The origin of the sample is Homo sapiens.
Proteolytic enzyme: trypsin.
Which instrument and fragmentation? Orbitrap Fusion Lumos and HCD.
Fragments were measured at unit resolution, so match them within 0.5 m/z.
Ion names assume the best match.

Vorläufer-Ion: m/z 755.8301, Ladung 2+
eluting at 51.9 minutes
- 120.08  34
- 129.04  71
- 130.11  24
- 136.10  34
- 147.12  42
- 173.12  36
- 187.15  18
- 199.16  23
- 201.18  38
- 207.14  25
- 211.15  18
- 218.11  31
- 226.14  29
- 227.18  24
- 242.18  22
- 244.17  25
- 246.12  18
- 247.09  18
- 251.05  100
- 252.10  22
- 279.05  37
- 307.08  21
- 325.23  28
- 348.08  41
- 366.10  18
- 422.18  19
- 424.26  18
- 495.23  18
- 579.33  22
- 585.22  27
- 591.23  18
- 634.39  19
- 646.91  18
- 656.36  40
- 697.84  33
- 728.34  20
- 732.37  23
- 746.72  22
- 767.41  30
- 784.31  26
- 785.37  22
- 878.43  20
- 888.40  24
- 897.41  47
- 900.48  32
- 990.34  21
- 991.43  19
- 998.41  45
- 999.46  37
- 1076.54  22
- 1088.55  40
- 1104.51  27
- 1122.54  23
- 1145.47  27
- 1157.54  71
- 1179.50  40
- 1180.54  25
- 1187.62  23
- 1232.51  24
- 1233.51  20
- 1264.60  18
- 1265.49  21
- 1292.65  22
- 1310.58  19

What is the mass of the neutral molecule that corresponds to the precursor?
Subtract 1.00728 from the m/z and multiply the result by 2: 1509.646 Da.

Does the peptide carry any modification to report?
No, none to report.

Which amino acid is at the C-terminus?
Lysine (K)

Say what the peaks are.
y1 +K 147.12
y3 +CG 307.08
y4 +D 422.18
y5 +Y 585.22
y6 +A 656.36
y7 +Q 784.31
y8 +I 897.41
y9 +T 998.41
y10 +F 1145.47
y11 +S 1232.51
b2 +DY 279.05
b3 +S 366.10
y1-H2O 129.04
y2-NH3 187.15
b3-H2O 348.08
b4-H2O 495.23
a2 251.05
precursor-H2O²⁺ 746.72
imm(F) 120.08
imm(Y) 136.10
y9 13C 999.46
y11 13C 1233.51

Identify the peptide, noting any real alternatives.
DYSFTIQAYDCGK
Confidence: 99%

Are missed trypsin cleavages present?
No missed cleavages.